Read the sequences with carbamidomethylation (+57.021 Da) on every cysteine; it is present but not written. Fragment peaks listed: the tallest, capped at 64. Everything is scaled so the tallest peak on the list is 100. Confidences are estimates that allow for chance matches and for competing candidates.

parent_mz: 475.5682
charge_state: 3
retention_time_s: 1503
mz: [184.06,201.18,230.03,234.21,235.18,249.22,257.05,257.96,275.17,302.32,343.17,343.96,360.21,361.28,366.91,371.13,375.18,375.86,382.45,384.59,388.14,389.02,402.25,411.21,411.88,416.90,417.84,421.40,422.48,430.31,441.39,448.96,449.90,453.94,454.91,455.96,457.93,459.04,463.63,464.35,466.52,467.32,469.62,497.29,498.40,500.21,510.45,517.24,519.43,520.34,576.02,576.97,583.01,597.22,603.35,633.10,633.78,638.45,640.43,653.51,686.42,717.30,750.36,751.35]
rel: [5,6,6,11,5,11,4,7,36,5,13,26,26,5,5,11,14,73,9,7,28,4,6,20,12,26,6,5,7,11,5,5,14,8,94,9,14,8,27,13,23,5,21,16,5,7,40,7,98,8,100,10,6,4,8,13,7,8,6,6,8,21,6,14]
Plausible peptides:
#1 CNIESAPGVHGQR - 99%
Molecular formula: C57H93N21O20S
Calculated mass: 1423.6626 Da
Mass error: +14.1 ppm
Explained intensity: 61%
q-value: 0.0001
Residues the ladder does not order: G8-V9, G11-R13
Annotated peaks:
360.21	y3
497.29	y4
249.22	y4²⁺
653.51	y6
750.36	y7
375.86	y7²⁺
411.21	y8²⁺
454.91	y9²⁺
519.43	y10²⁺
576.02	y11²⁺
633.10	y12²⁺
275.17	b2
388.14	b3
517.24	b4
343.17	y3-NH3
510.45	y10-H2O²⁺
257.05	b2-H2O
371.13	b3-NH3
500.21	b4-NH3
469.62	precursor-H2O³⁺
361.28	y3 isotope
389.02	b3 isotope
498.40	y4 isotope

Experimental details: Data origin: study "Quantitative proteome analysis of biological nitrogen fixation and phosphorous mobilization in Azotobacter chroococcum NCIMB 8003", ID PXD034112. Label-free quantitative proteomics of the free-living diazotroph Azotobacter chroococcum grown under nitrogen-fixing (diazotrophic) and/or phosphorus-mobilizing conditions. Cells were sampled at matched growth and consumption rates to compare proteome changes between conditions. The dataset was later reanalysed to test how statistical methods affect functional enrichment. Cells washed in phosphate buffer, sonicated, proteins precipitated with 2D Clean-Up kit, resuspended in urea buffer; label-free LC-MS/MS on Orbitrap Fusion. Sample details: organism: Azotobacter chroococcum; strain: NCIMB 8003; material: cells. Digestion enzyme: trypsin. These are CID spectra acquired on Orbitrap Fusion. Fragment tolerance: 0.5 m/z.